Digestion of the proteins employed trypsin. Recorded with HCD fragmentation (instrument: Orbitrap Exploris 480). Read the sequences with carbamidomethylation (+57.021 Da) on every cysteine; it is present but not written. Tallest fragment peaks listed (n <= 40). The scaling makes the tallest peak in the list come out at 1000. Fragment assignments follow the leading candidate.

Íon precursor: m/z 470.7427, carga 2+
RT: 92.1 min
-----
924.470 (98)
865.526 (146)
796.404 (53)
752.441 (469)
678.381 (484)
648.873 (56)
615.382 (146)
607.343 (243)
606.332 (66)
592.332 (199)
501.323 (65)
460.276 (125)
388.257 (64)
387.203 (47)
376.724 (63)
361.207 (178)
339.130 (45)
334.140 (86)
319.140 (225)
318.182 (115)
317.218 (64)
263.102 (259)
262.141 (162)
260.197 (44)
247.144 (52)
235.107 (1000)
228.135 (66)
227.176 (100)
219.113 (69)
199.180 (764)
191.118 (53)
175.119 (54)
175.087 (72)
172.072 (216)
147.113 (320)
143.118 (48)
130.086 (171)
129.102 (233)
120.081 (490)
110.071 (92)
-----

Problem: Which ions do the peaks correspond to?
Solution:
  147.113 y1
  262.141 y2
  361.207 y3
  460.276 y4
  607.343 y5
  678.381 y6
  263.102 b2
  334.140 b3
  129.102 y1-H2O
  130.086 y1-NH3
  235.107 a2
  191.118 int FA-CO
  219.113 int FA
  247.144 int FV
  318.182 int AFV
  120.081 imm. F

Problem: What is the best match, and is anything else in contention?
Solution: DFAFVVDK
Certainty: very strong
Another precursor seems to contribute: LIGNFIHNIAGIK [z=3] - b2 227.176, y2 260.197, y3 317.218, y4 388.257, y6 615.382, y7 752.441, y8 865.526